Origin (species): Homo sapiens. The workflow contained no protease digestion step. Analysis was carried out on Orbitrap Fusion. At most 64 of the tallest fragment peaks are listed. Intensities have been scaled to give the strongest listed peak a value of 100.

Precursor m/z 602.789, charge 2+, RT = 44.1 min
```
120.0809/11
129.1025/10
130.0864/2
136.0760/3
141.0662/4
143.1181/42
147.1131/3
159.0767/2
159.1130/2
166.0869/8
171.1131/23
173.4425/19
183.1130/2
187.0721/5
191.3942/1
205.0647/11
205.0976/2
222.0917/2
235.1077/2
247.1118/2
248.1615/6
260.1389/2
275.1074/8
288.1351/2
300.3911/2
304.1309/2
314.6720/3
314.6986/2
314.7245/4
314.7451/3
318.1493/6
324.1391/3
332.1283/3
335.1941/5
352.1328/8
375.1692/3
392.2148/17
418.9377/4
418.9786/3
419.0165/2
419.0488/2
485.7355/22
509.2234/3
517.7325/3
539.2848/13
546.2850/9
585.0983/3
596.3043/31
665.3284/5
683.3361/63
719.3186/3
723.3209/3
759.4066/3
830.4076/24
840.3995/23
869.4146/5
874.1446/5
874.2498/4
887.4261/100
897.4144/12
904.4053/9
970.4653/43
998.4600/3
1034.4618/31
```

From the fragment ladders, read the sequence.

Charge 2+ and m/z 602.789 put the neutral mass of the precursor at 1203.563 Da.

y-ion series, C-terminus onward, starting at 19.018 (water plus a proton):
y1 147.1131: +128.0953 = K
y2 248.1615: +101.0484 = T
y3 335.1941: +87.0326 = S
y4 392.2148: +57.0207 = G
y5 539.2848: +147.0700 = F
y6 596.3043: +57.0195 = G
y7 683.3361: +87.0318 = S
y8 830.4076: +147.0715 = F
y9 887.4261: +57.0185 = G
y10 1034.4618: +147.0357 = M(+15.99)
Remainder from the last y ion to MH+: 170.11 = a gap that may be A + V, or G + L/I (this step gives no order)

b series | from N-terminus | start H+ (1.007):
b2 171.1131: +170.1058 = a gap that may be A + V, or G + L/I (this step gives no order)
b3 318.1493: +147.0362 = M(+15.99)
b4 375.1692: +57.0199 = G

Result: [170.1058 Da]M[Oxidation]GFSGFGSTK, incomplete where a mass is shown.

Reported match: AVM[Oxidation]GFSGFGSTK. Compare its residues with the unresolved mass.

AV weighs 170.106, for the gap of 170.1058.
Total: 1203.559 Da calculated, 1203.563 Da from the precursor.

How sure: near certain
Ions assigned:
  147.1131 y1
  248.1615 y2
  335.1941 y3
  392.2148 y4
  539.2848 y5
  596.3043 y6
  683.3361 y7
  830.4076 y8
  887.4261 y9
  1034.4618 y10
  517.7325 y10^2+
  171.1131 b2
  318.1493 b3
  375.1692 b4
  129.1025 y1-H2O
  130.0864 y1-NH3
  665.3284 y7-H2O
  869.4146 y9-H2O
  970.4653 y10-CH4SO
  485.7355 y10-CH4SO^2+
  509.2234 y10-NH3^2+
  143.1181 a2
  205.0647 int M[Oxidation]G
  205.0976 int GF
  235.1077 int FS
  247.1118 int VM[Oxidation]
  304.1309 int VM[Oxidation]G
  352.1328 int M[Oxidation]GF
  120.0809 imm. F